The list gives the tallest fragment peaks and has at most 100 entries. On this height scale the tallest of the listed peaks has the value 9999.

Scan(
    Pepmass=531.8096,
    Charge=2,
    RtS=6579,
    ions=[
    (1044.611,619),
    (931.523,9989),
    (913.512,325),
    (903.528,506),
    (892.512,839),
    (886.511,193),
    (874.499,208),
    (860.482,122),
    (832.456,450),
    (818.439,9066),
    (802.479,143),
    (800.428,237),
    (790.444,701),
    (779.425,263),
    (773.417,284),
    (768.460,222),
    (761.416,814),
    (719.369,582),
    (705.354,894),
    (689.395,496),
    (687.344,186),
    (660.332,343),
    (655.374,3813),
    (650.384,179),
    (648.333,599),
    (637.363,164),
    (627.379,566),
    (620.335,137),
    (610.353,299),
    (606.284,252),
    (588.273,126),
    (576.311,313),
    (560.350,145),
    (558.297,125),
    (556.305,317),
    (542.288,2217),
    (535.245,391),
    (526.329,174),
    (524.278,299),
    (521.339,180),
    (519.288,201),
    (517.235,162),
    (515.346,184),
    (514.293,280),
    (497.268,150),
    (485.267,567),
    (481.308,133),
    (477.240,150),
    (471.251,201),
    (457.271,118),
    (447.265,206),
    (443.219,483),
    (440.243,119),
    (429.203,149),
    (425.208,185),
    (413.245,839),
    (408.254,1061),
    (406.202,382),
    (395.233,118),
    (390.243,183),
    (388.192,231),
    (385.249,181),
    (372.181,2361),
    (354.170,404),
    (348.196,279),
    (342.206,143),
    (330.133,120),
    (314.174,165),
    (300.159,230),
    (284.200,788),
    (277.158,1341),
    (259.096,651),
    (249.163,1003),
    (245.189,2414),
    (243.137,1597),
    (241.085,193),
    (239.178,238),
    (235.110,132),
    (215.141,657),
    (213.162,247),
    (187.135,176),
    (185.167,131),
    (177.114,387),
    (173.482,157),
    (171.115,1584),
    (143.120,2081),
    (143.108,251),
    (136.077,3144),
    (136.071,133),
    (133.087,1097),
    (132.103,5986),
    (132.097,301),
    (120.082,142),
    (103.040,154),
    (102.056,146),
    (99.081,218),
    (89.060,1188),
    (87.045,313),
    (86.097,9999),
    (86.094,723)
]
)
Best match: AVLEEIYLL
Confidence in the match: 99%
PTMs: none
Elemental formula: C51H83N9O15
Calculated monoisotopic mass: 1061.6009 Da
Matched intensity: 82%
Backbone bonds with an ion: 7 of 8
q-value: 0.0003
Protein match: Intermembrane lipid transfer protein VPS13A (VPS13A, Q96RL7)
Species: Homo sapiens
Neutral mass: 1061.605 Da
Residues the ladder does not order: A1-V2
What each peak is:
imm(L/I)	86.097
imm(E)	102.056
y1	132.103
imm(Y)	136.077
a2	143.120
b2	171.115
internal-VL-CO	185.167
internal-VL	213.162
internal-LE-CO	215.141
internal-EE-H2O	241.085
internal-LE	243.137
y2	245.189
internal-IY-CO	249.163
internal-EE	259.096
internal-IY	277.158
b3	284.200
internal-VLE	342.206
internal-LEE-H2O	354.170
internal-LEE	372.181
a4	385.249
internal-EIY-H2O	388.192
y3-H2O	390.243
b4-H2O	395.233
internal-EIY	406.202
y3	408.254
b4	413.245
internal-VLEE	471.251
internal-LEEI	485.267
a5	514.293
internal-EIYL	519.288
y4	521.339
b5-H2O	524.278
internal-EEIY	535.245
b5	542.288
a6	627.379
b6-H2O	637.363
y5	650.384
b6	655.374
y6-H2O	761.416
y6	779.425
a7	790.444
b7-H2O	800.428
b7	818.439
y7-H2O	874.499
y7	892.512
a8	903.528
b8-H2O	913.512
b8	931.523

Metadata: Sample organism: Homo sapiens. The experiment did not involve protease digestion of the sample. Acquisition was done on Orbitrap Fusion.